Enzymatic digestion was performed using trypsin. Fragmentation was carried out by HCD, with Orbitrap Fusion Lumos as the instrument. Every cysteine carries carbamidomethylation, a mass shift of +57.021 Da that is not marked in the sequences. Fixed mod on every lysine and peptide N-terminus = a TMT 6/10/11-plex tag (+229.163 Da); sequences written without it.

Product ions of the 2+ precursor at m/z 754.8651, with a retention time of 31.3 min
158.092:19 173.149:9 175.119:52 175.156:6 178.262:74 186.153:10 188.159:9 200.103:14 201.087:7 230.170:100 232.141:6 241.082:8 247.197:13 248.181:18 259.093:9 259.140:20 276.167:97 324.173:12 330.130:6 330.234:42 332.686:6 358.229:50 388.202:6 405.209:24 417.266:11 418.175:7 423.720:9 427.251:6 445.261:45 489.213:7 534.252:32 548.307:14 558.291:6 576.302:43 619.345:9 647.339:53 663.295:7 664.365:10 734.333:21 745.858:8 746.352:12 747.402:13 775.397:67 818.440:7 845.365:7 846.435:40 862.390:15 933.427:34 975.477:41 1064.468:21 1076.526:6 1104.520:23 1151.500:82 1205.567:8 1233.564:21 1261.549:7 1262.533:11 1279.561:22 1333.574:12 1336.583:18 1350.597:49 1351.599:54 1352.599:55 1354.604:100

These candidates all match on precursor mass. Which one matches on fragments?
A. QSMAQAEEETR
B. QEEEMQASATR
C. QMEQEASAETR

Option: A; peptide: QSMAQAEEETR. Matched fragment ions of the b and y series: 19 for A, 5 for B and 7 for C.

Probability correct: 0.99
Peak assignments: 158.092 [y1-17] | 175.119 [y1] | 200.103 [int. AQ] | 201.087 [int. AE] | 230.170 [whole tag] | 241.082 [int. EE-18] | 259.093 [int. EE] | 259.140 [y2-17] | 276.167 [y2] | 330.130 [int. AEE] | 330.234 [a1] | 358.229 [b1] | 405.209 [y3] | 417.266 [a2] | 418.175 [int. SMAQ] | 427.251 [b2-18] | 445.261 [b2] | 534.252 [y4] | 548.307 [a3] | 558.291 [b3-18] | 576.302 [b3] | 619.345 [a4] | 647.339 [b4] | 663.295 [y5] | 734.333 [y6] | 745.858 [precursor-18^2] | 746.352 [precursor-17^2] | 747.402 [a5] | 775.397 [b5] | 818.440 [a6] | 845.365 [y7-17] | 846.435 [b6] | 862.390 [y7] | 933.427 [y8] | 975.477 [b7] | 1064.468 [y9] | 1076.526 [a8] | 1104.520 [b8] | 1151.500 [y10] | 1205.567 [a9] | 1233.564 [b9]